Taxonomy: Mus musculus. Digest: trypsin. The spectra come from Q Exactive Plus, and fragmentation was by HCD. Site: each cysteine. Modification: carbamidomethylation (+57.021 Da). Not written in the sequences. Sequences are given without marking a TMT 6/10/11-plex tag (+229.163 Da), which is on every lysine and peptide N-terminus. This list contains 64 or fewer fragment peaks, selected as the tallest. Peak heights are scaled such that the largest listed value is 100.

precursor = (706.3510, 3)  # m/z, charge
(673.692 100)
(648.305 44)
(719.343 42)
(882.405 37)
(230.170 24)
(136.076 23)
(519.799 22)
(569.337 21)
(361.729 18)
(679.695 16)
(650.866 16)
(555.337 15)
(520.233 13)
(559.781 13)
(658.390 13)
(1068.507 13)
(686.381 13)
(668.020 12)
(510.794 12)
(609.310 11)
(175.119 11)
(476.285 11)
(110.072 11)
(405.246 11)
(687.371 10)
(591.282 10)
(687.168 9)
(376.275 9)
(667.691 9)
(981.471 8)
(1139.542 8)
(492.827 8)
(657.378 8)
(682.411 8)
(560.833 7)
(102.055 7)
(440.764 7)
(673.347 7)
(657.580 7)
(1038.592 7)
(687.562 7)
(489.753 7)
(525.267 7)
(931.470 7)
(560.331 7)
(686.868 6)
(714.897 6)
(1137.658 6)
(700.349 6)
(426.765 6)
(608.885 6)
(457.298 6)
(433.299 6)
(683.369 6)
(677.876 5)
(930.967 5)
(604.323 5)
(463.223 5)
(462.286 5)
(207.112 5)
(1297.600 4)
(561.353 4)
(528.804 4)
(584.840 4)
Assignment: VRPAS(ph)SAASVYAGAGGSGSR
Confidence: confident
Alternative assignments: nothing close
Modifications: phosphorylation on S5
Bonds covered: 10 of 19
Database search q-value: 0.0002
Source protein: Keratin, type I cytoskeletal 18 (Krt18, P05784)
Protein positions: 27-46
Neutral mass: 2116.031 Da
Residues whose order the peaks leave open: V1-S5, S6-A7, A14-G15, G16-S19
Assigned peaks:
| m/z | ion |
|---|---|
| 136.076 | Y immonium |
| 175.119 | y_1 |
| 230.170 | intact tag |
| 361.729 | b_5-H3PO4 2+ |
| 405.246 | b_6-H3PO4 2+ |
| 440.764 | b_7-H3PO4 2+ |
| 463.223 | y_5 |
| 476.285 | b_8-H3PO4 2+ |
| 489.753 | b_7 2+ |
| 519.799 | b_9-H3PO4 2+ |
| 525.267 | b_8 2+ |
| 559.781 | b_9-H2O 2+ |
| 569.337 | b_10-H3PO4 2+ |
| 591.282 | y_7 |
| 609.310 | b_10-H2O 2+ |
| 648.305 | y_8 |
| 650.866 | b_11-H3PO4 2+ |
| 673.692 | precursor-H3PO4 3+ |
| 686.381 | b_12-H3PO4 2+ |
| 700.349 | precursor-H2O 3+ |
| 714.897 | b_13-H3PO4 2+ |
| 719.343 | y_9 |
| 882.405 | y_10 |
| 981.471 | y_11 |
| 1038.592 | b_9-H3PO4 |
| 1068.507 | y_12 |
| 1137.658 | b_10-H3PO4 |
| 1139.542 | y_13 |
| 1297.600 | y_15 |